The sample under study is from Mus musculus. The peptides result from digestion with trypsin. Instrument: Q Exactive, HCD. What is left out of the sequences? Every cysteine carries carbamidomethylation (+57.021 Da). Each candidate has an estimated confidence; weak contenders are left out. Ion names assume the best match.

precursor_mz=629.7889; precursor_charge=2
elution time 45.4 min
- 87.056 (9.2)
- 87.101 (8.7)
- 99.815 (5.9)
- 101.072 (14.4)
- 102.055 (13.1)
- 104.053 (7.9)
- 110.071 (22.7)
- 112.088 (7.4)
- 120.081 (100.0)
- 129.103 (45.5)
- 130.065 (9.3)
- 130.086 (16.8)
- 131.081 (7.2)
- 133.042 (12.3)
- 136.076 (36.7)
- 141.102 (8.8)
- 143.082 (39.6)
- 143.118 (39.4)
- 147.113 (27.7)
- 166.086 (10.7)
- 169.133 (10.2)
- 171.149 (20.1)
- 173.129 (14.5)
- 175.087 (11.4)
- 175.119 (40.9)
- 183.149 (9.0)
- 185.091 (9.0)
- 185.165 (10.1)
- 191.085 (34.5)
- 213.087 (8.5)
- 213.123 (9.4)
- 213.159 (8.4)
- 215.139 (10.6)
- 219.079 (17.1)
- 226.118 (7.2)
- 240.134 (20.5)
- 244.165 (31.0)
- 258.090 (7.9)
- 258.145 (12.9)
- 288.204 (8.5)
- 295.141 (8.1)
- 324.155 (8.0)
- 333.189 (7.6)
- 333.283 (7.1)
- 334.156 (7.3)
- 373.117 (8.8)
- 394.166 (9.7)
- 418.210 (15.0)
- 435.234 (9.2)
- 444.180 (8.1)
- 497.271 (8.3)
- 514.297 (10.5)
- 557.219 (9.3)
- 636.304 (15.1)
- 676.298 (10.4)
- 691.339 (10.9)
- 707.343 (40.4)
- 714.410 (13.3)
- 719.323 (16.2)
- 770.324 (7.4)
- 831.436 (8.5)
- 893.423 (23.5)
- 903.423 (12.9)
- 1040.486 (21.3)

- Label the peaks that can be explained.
  87.056: Imm-N | 104.053: Imm-M | 112.088: Imm-R-17 | 120.081: Imm-F | 136.076: Imm-Y | 175.119: y1 | 191.085: a2 | 219.079: b2 | 418.210: y3-17 | 435.234: y3 | 636.304: y5 | 707.343: y6 | 893.423: y7 | 1040.486: y8

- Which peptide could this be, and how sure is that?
  1) SMFWANSPYR (prob. 0.99)

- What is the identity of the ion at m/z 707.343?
  The ion at m/z 707.343 is y6, corresponding to the last 6 residues (ANSPYR), charge 1+.

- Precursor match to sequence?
  Against the calculated m/z of 629.7873, the error is +2.5 ppm.

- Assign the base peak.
  m/z 120.081, ion Imm-F, the immonium ion of phenylalanine.